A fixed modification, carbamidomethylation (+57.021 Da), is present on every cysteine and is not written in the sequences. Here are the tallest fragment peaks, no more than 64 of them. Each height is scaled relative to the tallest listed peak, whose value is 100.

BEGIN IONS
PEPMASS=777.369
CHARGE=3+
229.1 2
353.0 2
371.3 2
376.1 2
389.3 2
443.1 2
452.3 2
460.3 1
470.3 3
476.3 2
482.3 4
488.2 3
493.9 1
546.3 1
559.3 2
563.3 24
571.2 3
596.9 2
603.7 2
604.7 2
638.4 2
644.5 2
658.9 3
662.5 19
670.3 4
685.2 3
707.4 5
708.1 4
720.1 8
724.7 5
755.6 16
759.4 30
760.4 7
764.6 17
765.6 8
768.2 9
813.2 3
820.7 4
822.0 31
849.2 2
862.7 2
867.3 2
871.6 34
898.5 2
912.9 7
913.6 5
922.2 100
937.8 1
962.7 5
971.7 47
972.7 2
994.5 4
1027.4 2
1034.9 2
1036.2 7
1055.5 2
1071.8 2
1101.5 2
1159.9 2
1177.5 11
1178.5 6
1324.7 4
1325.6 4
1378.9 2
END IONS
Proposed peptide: DGSEVTVDNPAQMPDRDKIDK, confident
Molecular formula: C95H156N28O38S
Calculated monoisotopic mass: 2329.0856 Da
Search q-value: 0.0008
Protein: Elongation factor 4 (lepA, A6QHC7)
Protein's organism: Staphylococcus aureus
Peaks accounted for:
- y9++, 559.3
- y11++, 658.9
- y12++, 707.4
- y13++, 764.6
- y14++, 822.0
- y15++, 871.6
- y16++, 922.2
- y17++, 971.7
- y18++, 1036.2
- y19+++, 720.1
- b4, 389.3
- b5, 488.2
- y13-H2O++, 755.6
- y16-H2O++, 912.9
- b5-H2O, 470.3
- b6-H2O, 571.2
- b7-H2O, 670.3

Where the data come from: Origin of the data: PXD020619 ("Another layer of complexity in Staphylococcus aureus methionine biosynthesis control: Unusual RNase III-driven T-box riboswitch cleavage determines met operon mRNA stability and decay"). The sample was sourced from Staphylococcus aureus subsp. aureus str. Newman. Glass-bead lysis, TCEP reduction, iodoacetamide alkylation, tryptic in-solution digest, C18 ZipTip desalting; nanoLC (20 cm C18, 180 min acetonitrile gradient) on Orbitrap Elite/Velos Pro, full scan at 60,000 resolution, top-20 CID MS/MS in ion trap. Conditions of this sample: strain: Newman; material: cells; medium: chemically defined medium without methionine; treatment: methionine addition after methionine deprivation; dose: 10 mM methionine. The protease here was trypsin. MS2 resolution: low (0.5 m/z tolerance).